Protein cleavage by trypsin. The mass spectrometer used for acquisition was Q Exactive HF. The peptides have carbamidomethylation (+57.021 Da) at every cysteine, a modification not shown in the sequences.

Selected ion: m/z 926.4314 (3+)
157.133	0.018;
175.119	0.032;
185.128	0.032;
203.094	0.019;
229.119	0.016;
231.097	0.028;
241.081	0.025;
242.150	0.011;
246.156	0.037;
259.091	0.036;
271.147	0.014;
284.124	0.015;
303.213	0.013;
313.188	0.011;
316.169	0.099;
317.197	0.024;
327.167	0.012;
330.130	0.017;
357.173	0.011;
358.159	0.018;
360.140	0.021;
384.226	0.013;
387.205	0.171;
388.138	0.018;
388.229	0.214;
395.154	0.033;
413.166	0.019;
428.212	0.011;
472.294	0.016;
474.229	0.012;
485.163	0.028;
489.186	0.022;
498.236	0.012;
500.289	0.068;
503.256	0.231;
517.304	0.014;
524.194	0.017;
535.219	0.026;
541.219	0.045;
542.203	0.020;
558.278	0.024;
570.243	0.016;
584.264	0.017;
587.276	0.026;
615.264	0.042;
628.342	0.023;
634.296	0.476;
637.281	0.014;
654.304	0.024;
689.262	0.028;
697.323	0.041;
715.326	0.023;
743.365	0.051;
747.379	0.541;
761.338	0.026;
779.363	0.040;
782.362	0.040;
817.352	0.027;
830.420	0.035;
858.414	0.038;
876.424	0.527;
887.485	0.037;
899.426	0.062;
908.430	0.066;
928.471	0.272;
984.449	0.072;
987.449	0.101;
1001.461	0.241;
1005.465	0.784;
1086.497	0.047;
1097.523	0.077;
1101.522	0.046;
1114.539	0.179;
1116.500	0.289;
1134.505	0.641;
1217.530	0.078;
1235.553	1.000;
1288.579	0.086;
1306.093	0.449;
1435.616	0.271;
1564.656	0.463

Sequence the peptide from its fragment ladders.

The precursor at m/z 926.4314, charge 3+, has a neutral mass of 2776.272 Da.

The y ions, taken from the C-terminus, build up from water plus a proton (19.018):
y1 175.119: +156.101 = R
y2 246.156: +71.037 = A
y4 388.229: +142.073 = tentatively A + A
y5 503.256: +115.027 = D
y6 634.296: +131.040 = M
y7 747.379: +113.083 = L/I
y8 876.424: +129.045 = E
y9 1005.465: +129.041 = E
y10 1134.505: +129.040 = E
y11 1235.553: +101.048 = T
Beyond the last y ion, up to the whole peptide (MH+): 1541.73 = unidentified residues

b series (read from the N-terminus; start 1.007, a proton):
b2 185.128: +184.121 = tentatively A + L/I, order unknown
b3 316.169: +131.041 = M
b4 387.205: +71.036 = A
b5 500.289: +113.084 = L/I
b6 628.342: +128.053 = Q
b7 743.365: +115.023 = D
b? 1001.461: +258.096 = tentatively E + E

Across the two ladders, b 1001.461 to the complement of y 1235.553: 541.27 = unidentified residues

Sequence with mass gaps: <184.121>MALQD<258.096><541.27>TEEELMD<142.073>AR. I and L are not distinguished.

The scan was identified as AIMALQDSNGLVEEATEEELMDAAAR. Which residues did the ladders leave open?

AI weighs 184.121, for the gap of 184.121.
SNG weighs 258.096, for the gap of 258.096.
LVEEA weighs 541.275, for the gap of 541.27.
AA weighs 142.074, for the gap of 142.073.
The peptide's calculated mass is 2776.290 Da.

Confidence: secure, 99%
Annotated peaks: 157.133 a(2); 175.119 y(1); 185.128 b(2); 229.119 int(VE); 231.097 int(TE); 241.081 int(EE-H2O); 242.150 int(LQ); 246.156 y(2); 259.091 int(EE); 313.188 int(ALQ); 316.169 b(3); 330.130 int(EEA); 357.173 int(LQD); 358.159 int(VEE); 360.140 int(TEE); 387.205 b(4); 388.229 y(4); 428.212 int(ALQD); 472.294 a(5); 500.289 b(5); 503.256 y(5); 628.342 b(6); 634.296 y(6); 743.365 b(7); 747.379 y(7); 858.414 y(8)-H2O; 876.424 y(8); 908.430 y(17)-H2O^2+; 984.449 b(10)-NH3; 987.449 y(9)-H2O; 1001.461 b(10); 1005.465 y(9); 1097.523 b(11)-NH3; 1116.500 y(10)-H2O; 1134.505 y(10); 1217.530 y(11)-H2O; 1235.553 y(11); 1288.579 y(12)-H2O